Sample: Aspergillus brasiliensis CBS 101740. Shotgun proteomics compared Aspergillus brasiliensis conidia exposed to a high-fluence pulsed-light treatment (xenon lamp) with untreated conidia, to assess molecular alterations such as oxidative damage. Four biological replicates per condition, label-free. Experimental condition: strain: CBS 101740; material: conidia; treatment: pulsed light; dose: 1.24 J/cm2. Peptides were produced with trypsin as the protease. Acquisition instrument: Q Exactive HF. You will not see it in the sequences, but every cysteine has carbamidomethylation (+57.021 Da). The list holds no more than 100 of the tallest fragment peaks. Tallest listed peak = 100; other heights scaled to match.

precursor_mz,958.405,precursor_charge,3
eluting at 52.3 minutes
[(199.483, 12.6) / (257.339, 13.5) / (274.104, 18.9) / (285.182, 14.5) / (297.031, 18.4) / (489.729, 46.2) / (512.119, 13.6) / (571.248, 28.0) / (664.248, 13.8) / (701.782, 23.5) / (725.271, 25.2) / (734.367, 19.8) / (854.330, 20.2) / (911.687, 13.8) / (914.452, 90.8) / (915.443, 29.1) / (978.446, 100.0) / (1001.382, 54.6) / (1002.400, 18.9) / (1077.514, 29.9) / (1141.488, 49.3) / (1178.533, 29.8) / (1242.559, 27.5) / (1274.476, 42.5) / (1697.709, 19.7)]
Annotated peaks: 274.104: internal SAD; 489.729: y8++; 664.248: b12-H2O++; 701.782: b13++; 725.271: b6; 734.367: y6; 854.330: b7-H2O; 914.452: y8-CH4SO; 978.446: y8; 1001.382: b8; 1077.514: y9-CH4SO; 1242.559: y10; 1274.476: b11; 1697.709: y16-NH3
Best hit: (+42.01)-ADEHETFESADAGASATYPM(+15.99)QCSALR (good, 90%)
Monoisotopic mass: 2872.1916 Da | Matched intensity: 69% | Bond coverage: 7 of 25 | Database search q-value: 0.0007 | From protein: Eukaryotic translation initiation factor 5A (ASPBRDRAFT_40413, A0A1L9UUD4) | Taxon: Aspergillus brasiliensis | Neutral mass: 2872.193 Da | Stretches of unproven order: A1-T6, F7-E8, S9-D11, A12-G13, A14-A16, T17-Y18, P19-M20, Q21-R26